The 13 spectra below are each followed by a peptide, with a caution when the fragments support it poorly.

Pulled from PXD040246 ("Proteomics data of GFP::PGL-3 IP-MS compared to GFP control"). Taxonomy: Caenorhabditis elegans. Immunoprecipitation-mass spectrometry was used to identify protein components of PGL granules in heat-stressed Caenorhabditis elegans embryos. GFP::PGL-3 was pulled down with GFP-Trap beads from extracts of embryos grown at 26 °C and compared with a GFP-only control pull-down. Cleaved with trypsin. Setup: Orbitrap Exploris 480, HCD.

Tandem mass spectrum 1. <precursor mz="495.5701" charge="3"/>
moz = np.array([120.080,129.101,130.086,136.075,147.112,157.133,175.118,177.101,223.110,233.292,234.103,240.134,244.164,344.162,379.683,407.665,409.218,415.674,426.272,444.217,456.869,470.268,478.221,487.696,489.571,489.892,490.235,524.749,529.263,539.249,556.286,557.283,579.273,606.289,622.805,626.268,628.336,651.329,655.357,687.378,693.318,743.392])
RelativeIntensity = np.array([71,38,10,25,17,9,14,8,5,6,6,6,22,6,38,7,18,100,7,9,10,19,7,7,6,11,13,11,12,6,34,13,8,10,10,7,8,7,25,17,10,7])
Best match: VNNHLVDVFYAR plus a calcium ion in place of two protons (+37.947 Da), site not determined (confidence 0.90)
Annotated peaks:
m/z 120.080: Imm-F
m/z 136.075: Imm-Y
m/z 175.118: y1
m/z 409.218: y3
m/z 415.674: b7^2
m/z 489.571: parent-H2O^3
m/z 489.892: parent-NH3^3
m/z 556.286: y4
m/z 579.273: y9^2
m/z 655.357: y5
m/z 693.318: y11^2

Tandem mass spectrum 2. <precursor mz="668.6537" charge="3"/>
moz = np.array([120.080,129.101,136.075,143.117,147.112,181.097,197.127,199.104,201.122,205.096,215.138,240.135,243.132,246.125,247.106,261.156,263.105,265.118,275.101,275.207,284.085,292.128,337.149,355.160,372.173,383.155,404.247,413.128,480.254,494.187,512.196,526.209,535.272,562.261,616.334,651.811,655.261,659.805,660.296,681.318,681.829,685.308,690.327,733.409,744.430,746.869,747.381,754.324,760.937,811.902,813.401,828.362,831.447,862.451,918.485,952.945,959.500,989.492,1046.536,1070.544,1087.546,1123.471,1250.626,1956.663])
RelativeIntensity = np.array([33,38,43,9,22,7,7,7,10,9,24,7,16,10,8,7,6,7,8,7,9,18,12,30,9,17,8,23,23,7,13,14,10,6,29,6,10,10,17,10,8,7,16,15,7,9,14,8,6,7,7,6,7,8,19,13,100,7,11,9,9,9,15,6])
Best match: VN[Ammonia-loss]GEEIEYQPESEIEKK (confidence 0.70)
Annotated peaks:
m/z 129.101: y1-H2O
m/z 136.075: Imm-Y
m/z 147.112: y1
m/z 215.138: int. EI-CO
m/z 243.132: int. EI
m/z 275.207: y2
m/z 284.085: int. N[Ammonia-loss]GE
m/z 292.128: int. YQ
m/z 355.160: a4
m/z 372.173: int. EEI
m/z 383.155: b4
m/z 404.247: y3
m/z 413.128: int. N[Ammonia-loss]GEE
m/z 480.254: y8^2
m/z 494.187: b5-H2O
m/z 512.196: b5
m/z 535.272: y9-H2O^2
m/z 681.829: y11-NH3^2
m/z 690.327: y11^2
m/z 733.409: y6
m/z 746.869: y12^2
m/z 754.324: b7
m/z 862.451: y7
m/z 952.945: y16^2
m/z 959.500: y8
m/z 1070.544: y9-NH3
m/z 1087.546: y9
m/z 1250.626: y10

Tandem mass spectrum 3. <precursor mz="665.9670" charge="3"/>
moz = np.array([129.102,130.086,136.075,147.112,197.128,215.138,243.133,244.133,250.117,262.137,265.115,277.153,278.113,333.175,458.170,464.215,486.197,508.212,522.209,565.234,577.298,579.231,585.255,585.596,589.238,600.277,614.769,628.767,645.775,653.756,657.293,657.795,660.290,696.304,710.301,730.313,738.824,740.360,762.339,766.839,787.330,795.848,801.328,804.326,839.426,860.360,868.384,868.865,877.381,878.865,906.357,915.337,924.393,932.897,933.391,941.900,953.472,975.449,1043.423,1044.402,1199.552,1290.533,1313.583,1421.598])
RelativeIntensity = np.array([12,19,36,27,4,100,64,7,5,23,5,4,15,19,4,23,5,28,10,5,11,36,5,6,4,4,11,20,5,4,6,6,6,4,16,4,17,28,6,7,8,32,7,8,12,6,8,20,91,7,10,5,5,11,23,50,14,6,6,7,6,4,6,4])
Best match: none found

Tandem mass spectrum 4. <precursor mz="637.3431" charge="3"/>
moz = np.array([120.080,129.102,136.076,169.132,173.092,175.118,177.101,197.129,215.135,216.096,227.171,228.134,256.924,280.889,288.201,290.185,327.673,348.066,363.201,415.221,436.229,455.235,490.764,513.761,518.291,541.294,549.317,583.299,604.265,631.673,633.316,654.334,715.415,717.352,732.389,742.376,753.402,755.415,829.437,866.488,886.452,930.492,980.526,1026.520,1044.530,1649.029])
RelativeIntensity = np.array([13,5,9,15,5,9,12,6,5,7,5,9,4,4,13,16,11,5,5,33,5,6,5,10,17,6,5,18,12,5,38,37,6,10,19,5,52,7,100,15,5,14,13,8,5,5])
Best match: FLH[Carbamidomethyl]QAVLNTPVDTEIR (confidence 0.55); else [Carbamidomethyl]-FLHQAVLNTPVDTEIR (confidence 0.15)
Annotated peaks (first sequence):
m/z 120.080: Imm-F
m/z 169.132: int. PV-CO
m/z 175.118: y1
m/z 197.129: int. PV
m/z 216.096: int. NT
m/z 228.134: int. LN
m/z 288.201: y2
m/z 327.673: b5^2
m/z 415.221: y7^2
m/z 436.229: int. LH[Carbamidomethyl]Q
m/z 455.235: b3
m/z 490.764: b8^2
m/z 513.761: y9-H2O^2
m/z 518.291: y4
m/z 541.294: b9^2
m/z 583.299: b4
m/z 631.673: parent-NH3^3
m/z 633.316: y5
m/z 654.334: b5
m/z 732.389: y6
m/z 753.402: b6
m/z 829.437: y7
m/z 866.488: b7
m/z 930.492: y8
m/z 980.526: b8
m/z 1026.520: y9-H2O
m/z 1044.530: y9

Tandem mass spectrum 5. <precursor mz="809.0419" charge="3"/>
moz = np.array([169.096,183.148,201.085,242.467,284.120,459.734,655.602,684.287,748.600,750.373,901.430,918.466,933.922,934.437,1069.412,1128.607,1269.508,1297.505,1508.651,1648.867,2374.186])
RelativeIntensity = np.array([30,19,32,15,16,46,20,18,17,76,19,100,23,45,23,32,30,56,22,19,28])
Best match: AETAWGSGDATPMPLPAPTNQYK, carrying a sodium ion in place of a proton (+21.982 Da) at an undetermined site (confidence 0.40)
Annotated peaks:
m/z 169.096: int. PA
m/z 201.085: b2
m/z 284.120: b3-H2O
m/z 459.734: y8^2
m/z 750.373: y6
m/z 901.430: y8-NH3
m/z 918.466: y8
m/z 933.922: y18^2
m/z 1069.412: b11
m/z 1128.607: y10
m/z 1269.508: a13
m/z 1297.505: b13

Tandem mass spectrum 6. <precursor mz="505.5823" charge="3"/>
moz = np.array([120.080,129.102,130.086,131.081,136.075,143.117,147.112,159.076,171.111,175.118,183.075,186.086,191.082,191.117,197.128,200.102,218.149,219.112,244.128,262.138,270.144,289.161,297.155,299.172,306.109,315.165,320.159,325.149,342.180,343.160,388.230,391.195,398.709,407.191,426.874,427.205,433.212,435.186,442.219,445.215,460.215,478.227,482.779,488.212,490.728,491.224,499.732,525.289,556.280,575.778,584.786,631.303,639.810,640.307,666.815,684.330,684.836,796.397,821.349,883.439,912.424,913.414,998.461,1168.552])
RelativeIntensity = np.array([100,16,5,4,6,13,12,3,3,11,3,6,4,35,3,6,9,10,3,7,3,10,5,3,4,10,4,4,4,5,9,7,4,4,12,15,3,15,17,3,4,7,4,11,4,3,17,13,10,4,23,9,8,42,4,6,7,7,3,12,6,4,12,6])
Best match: FAQGLDSK[Formyl]DHVNR (confidence 0.80); else FAQGLDS[Formyl]KDHVNR (confidence 0.10)
Annotated peaks (first sequence):
m/z 120.080: Imm-F
m/z 143.117: int. GL-CO
m/z 171.111: int. GL
m/z 175.118: y1
m/z 186.086: int. QG
m/z 191.117: a2
m/z 200.102: int. AQ
m/z 219.112: b2
m/z 244.128: int. SK[Formyl]
m/z 289.161: y2
m/z 299.172: int. QGL
m/z 388.230: y3
m/z 398.709: y6^2
m/z 433.212: y7-H2O^2
m/z 442.219: y7^2
m/z 490.728: y8-H2O^2
m/z 491.224: y8-NH3^2
m/z 499.732: y8^2
m/z 525.289: y4
m/z 556.280: y9^2
m/z 575.778: y10-H2O^2
m/z 584.786: y10^2
m/z 639.810: y11-H2O^2
m/z 640.307: y5
m/z 684.330: y12^2
m/z 684.836: y12^2+i
m/z 796.397: y6
m/z 883.439: y7
m/z 998.461: y8
m/z 1168.552: y10

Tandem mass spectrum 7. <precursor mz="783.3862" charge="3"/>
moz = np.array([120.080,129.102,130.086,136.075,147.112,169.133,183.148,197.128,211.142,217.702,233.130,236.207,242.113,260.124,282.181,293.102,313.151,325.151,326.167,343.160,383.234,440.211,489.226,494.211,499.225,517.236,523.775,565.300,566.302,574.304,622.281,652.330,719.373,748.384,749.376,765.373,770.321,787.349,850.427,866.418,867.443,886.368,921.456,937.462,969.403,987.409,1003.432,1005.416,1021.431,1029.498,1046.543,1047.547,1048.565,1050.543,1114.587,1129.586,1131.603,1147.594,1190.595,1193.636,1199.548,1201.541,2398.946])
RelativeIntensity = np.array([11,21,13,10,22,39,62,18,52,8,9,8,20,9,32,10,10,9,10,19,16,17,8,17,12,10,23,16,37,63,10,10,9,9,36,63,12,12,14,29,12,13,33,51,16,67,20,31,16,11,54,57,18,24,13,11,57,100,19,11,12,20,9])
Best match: TGTAWGSGDATPVPLATP[Oxidation]VNEYK (confidence 0.35)
Annotated peaks:
m/z 129.102: y1-H2O
m/z 130.086: y1-NH3
m/z 136.075: Imm-Y
m/z 147.112: y1
m/z 169.133: int. PV-CO
m/z 183.148: int. PL-CO
m/z 197.128: int. PV
m/z 211.142: int. PL
m/z 242.113: b3-H2O
m/z 260.124: b3
m/z 282.181: int. PLA
m/z 313.151: b4-H2O
m/z 325.151: int. VNE-H2O
m/z 343.160: int. VNE
m/z 499.225: b5-H2O
m/z 517.236: b5
m/z 565.300: y10-H2O^2
m/z 574.304: y10^2
m/z 652.330: y5
m/z 765.373: y6
m/z 866.418: y7
m/z 886.368: b10-H2O
m/z 937.462: y8
m/z 987.409: b11-H2O
m/z 1005.416: b11
m/z 1050.543: y9
m/z 1129.586: y10-H2O
m/z 1147.594: y10
m/z 1201.541: b13

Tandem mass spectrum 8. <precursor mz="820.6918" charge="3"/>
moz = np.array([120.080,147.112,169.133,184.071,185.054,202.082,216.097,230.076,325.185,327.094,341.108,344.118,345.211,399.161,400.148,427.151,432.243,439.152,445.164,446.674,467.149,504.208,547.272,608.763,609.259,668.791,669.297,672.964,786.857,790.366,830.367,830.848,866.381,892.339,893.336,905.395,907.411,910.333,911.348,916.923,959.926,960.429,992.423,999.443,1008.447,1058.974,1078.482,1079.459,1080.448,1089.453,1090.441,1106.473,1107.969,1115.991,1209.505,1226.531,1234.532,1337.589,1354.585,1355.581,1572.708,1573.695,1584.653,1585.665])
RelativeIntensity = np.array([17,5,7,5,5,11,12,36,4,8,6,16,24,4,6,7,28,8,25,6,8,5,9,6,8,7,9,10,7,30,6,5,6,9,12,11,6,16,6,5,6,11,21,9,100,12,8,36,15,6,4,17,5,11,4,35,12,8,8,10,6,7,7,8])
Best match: no confident match

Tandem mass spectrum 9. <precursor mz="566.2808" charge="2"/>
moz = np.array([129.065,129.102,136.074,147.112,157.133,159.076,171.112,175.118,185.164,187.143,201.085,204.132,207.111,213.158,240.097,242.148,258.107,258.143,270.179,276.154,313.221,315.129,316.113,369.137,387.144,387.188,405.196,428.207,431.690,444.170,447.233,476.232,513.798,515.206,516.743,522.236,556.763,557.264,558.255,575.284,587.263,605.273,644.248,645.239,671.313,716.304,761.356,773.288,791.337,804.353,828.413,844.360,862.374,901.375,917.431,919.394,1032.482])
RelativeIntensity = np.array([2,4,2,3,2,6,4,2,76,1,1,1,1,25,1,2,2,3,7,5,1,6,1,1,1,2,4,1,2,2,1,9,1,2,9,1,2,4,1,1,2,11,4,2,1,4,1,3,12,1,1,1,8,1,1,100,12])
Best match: VLGAE[Carbamidomethyl]EAEEK (confidence 0.75)
Annotated peaks:
m/z 129.065: int. GA
m/z 129.102: y1-H2O
m/z 147.112: y1
m/z 171.112: int. LG
m/z 185.164: a2
m/z 201.085: int. EA
m/z 213.158: b2
m/z 240.097: int. AE[Carbamidomethyl]-H2O
m/z 242.148: int. LGA
m/z 258.107: int. AE[Carbamidomethyl]
m/z 258.143: y2-H2O
m/z 270.179: b3
m/z 276.154: y2
m/z 315.129: int. GAE[Carbamidomethyl]
m/z 316.113: int. E[Carbamidomethyl]E
m/z 387.188: y3-H2O
m/z 405.196: y3
m/z 431.690: y7^2
m/z 444.170: int. GAE[Carbamidomethyl]E
m/z 476.232: y4
m/z 516.743: y9^2
m/z 587.263: y5-H2O
m/z 605.273: y5
m/z 791.337: y6
m/z 844.360: y7-H2O
m/z 862.374: y7
m/z 919.394: y8
m/z 1032.482: y9

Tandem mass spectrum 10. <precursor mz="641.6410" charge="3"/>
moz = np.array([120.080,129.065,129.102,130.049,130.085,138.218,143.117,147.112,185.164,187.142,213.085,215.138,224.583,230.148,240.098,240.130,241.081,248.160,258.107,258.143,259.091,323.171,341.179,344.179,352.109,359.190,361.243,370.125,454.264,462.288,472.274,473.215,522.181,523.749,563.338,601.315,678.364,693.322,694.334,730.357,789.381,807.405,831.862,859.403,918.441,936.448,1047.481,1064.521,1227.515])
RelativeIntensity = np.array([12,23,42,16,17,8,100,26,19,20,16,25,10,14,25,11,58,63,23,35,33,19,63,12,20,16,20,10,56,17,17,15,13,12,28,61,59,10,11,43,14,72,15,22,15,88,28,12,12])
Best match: [Carbamidomethyl]-ISTLEEEQEEDTTITK (confidence 0.75)
Annotated peaks:
m/z 129.102: y1-H2O
m/z 130.085: y1-NH3
m/z 143.117: a1
m/z 147.112: y1
m/z 187.142: int. TL-CO
m/z 215.138: int. TL
m/z 230.148: a2
m/z 240.098: int. EQ-H2O
m/z 240.130: b2-H2O
m/z 241.081: int. EE-H2O
m/z 248.160: y2
m/z 258.107: int. EQ
m/z 258.143: b2
m/z 259.091: int. EE
m/z 341.179: b3-H2O
m/z 344.179: int. TLE
m/z 359.190: b3
m/z 361.243: y3
m/z 454.264: b4-H2O
m/z 462.288: y4
m/z 472.274: b4
m/z 523.749: y9-H2O^2
m/z 563.338: y5
m/z 601.315: b5
m/z 678.364: y6
m/z 730.357: b6
m/z 807.405: y7
m/z 859.403: b7
m/z 918.441: y8-H2O
m/z 936.448: y8
m/z 1047.481: y9-NH3

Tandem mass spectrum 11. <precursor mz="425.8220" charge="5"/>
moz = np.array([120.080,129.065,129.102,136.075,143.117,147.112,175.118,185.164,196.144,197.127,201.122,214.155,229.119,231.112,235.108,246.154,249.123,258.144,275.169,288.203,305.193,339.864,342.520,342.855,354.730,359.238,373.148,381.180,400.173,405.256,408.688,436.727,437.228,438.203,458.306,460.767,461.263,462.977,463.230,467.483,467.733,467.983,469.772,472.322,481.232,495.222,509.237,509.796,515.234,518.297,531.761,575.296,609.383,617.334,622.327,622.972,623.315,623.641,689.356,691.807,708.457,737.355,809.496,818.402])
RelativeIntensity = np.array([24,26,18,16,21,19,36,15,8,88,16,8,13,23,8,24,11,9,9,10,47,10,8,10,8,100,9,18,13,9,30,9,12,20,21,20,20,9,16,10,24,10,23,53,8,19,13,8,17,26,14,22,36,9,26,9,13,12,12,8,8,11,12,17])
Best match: QIQE[Dehydrated]HEQNTPETVHLIAR (confidence 0.50); else QIQEHE[Dehydrated]QNTPETVHLIAR (confidence 0.25); else QIQEHEQNT[Dehydrated]PETVHLIAR (confidence 0.05)
Annotated peaks (first sequence):
m/z 175.118: y1
m/z 201.122: int. TV
m/z 214.155: a2
m/z 246.154: y2
m/z 305.193: y5^2
m/z 354.730: y6^2
m/z 359.238: y3
m/z 405.256: y7^2
m/z 438.203: b7^2
m/z 460.767: y8-H2O^2
m/z 461.263: y8-NH3^2
m/z 463.230: b4-H2O
m/z 469.772: y8^2
m/z 472.322: y4
m/z 481.232: b4
m/z 495.222: b8^2
m/z 518.297: y9^2
m/z 609.383: y5
m/z 617.334: y11-NH3^2
m/z 708.457: y6
m/z 809.496: y7

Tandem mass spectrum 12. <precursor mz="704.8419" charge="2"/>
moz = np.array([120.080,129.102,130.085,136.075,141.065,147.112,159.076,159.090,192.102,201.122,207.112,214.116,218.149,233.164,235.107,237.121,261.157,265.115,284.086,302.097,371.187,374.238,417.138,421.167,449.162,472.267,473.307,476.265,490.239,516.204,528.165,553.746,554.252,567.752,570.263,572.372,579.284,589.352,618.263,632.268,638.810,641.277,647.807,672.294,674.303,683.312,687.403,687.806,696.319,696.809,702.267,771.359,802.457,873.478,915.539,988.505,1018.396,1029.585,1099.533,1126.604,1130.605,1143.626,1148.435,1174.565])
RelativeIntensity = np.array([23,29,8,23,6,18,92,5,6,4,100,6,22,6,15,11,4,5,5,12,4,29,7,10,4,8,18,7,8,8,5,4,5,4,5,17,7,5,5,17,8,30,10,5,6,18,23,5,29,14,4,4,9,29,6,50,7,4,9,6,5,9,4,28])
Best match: SFE[Carbamidomethyl]DWDVVGVAK (confidence 0.90)
Annotated peaks:
m/z 120.080: Imm-F
m/z 129.102: y1-H2O
m/z 130.085: y1-NH3
m/z 147.112: y1
m/z 159.090: Imm-W
m/z 201.122: y2-NH3
m/z 207.112: a2
m/z 218.149: y2
m/z 235.107: b2
m/z 284.086: int. E[Carbamidomethyl]D-H2O
m/z 302.097: int. E[Carbamidomethyl]D
m/z 374.238: y4
m/z 417.138: int. DWD
m/z 421.167: b3
m/z 449.162: int. FE[Carbamidomethyl]D
m/z 473.307: y5
m/z 516.204: int. DWDV
m/z 572.372: y6
m/z 579.284: y10-NH3^2
m/z 687.403: y7
m/z 696.319: parent-NH3^2
m/z 873.478: y8
m/z 988.505: y9
m/z 1174.565: y10

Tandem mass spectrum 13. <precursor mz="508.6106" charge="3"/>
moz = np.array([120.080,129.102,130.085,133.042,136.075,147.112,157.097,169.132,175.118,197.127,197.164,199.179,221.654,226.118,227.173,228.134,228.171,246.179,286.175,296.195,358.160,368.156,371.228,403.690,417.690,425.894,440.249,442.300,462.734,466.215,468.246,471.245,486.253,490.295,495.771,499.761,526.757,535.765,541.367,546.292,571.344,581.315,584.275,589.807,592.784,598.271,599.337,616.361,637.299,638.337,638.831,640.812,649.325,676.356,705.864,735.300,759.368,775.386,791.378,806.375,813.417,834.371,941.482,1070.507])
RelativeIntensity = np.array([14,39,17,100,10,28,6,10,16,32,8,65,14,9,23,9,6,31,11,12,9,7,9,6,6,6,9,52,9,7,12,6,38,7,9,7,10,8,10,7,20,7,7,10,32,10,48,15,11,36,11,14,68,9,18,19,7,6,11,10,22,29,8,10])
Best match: IILNEQHE[Carbamidomethyl]TTIR (confidence 0.70)
Annotated peaks:
m/z 175.118: y1
m/z 199.179: a2
m/z 227.173: b2
m/z 462.734: y7-NH3^2
m/z 471.245: y7^2
m/z 490.295: y4
m/z 526.757: y8-H2O^2
m/z 535.765: y8^2
m/z 584.275: y9-NH3^2
m/z 592.784: y9^2
m/z 640.812: y10-NH3^2
m/z 649.325: y10^2
m/z 676.356: y5
m/z 705.864: y11^2
m/z 813.417: y6
m/z 941.482: y7
m/z 1070.507: y8